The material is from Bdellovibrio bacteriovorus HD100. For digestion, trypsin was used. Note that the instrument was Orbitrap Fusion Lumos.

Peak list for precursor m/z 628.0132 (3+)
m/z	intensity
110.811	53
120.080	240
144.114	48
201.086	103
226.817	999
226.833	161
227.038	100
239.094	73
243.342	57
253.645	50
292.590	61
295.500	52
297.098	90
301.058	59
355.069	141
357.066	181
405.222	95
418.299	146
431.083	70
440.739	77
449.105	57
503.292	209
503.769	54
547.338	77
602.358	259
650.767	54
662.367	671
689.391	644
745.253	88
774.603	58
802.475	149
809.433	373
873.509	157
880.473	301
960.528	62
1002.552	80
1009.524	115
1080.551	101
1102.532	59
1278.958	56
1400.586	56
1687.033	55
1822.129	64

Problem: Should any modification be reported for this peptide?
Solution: Affirmative: a TMTpro tag on the N-terminus.

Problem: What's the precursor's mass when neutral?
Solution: By the relation M = (m/z − 1.00728) × 3, M is 1881.018 Da.

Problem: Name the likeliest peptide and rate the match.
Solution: (tmtpro)-LEDFAEALSVIQSR (confident, 99%)

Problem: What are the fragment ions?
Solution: 120.080 is immonium F, 201.086 is internal AE, 418.299 is b(1), 503.292 is y(4), 547.338 is b(2), 602.358 is y(5), 662.367 is b(3), 689.391 is y(6), 802.475 is y(7), 809.433 is b(4), 873.509 is y(8), 880.473 is b(5), 1002.552 is y(9), 1009.524 is b(6), 1080.551 is b(7)

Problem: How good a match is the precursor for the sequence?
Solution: The expected m/z is 628.0129, making the error +0.5 ppm.

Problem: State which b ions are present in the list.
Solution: b1, b2, b3, b4, b5, b6 and b7.

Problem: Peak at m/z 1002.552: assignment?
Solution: You are looking at y(9) at m/z 1002.552, which corresponds to the last 9 residues (EALSVIQSR), charge 1+.

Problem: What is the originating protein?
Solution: Menaquinone-specific isochorismate synthase (menF, Q6MHQ4), residues 103 to 116.